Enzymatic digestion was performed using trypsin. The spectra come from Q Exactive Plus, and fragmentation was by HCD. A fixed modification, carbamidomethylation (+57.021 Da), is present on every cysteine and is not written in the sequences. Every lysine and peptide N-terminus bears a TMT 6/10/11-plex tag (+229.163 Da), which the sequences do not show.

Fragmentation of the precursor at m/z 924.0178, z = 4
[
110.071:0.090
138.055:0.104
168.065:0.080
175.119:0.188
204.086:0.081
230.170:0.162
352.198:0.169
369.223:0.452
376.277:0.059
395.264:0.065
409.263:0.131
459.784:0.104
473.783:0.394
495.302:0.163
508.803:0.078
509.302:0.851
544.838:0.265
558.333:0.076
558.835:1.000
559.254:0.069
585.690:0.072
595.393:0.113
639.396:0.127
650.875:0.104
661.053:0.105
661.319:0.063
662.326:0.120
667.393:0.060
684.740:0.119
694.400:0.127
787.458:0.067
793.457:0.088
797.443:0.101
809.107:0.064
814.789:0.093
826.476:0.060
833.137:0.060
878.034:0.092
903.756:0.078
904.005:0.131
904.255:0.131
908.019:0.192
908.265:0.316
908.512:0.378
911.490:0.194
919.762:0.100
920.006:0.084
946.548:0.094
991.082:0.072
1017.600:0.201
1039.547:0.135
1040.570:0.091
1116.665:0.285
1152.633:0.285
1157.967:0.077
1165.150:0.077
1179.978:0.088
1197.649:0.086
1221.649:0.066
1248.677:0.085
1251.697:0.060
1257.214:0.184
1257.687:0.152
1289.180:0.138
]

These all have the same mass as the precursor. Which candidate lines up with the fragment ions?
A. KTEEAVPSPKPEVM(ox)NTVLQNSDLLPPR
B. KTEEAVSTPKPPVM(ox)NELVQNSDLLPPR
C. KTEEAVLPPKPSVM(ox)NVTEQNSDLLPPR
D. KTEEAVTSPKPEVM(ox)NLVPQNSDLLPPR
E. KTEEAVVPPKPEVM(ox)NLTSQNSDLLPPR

A, namely KTEEAVPSPKPEVM(ox)NTVLQNSDLLPPR. How many b and y ions does each candidate match? 22 for A, 17 for B, 14 for C, 14 for D and 14 for E.

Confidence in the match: very strong
Marked peaks: y1 (175.12), whole tag (230.17), y3-NH3 (352.20), y3 (369.22), b3²⁺ (409.26), b4²⁺ (473.78), b5²⁺ (509.30), b6²⁺ (558.84), b10³⁺ (585.69), y5 (595.39), int(PSPK) (639.40), b8²⁺ (650.88), b12³⁺ (661.05), y7 (797.44), b16³⁺ (814.79), b10²⁺ (878.03), parent-CH4SO⁴⁺ (908.02), parent-CH4SO⁴⁺ iso1 (908.27), parent-CH4SO⁴⁺ iso2 (908.51), y8 (911.49), parent-NH3⁴⁺ (919.76), parent-NH3⁴⁺ iso1 (920.01), b4 (946.55), b12²⁺ (991.08), b5 (1017.60), y9 (1039.55), b6 (1116.67), y10 (1152.63), y11 (1251.70), y21²⁺ (1289.18)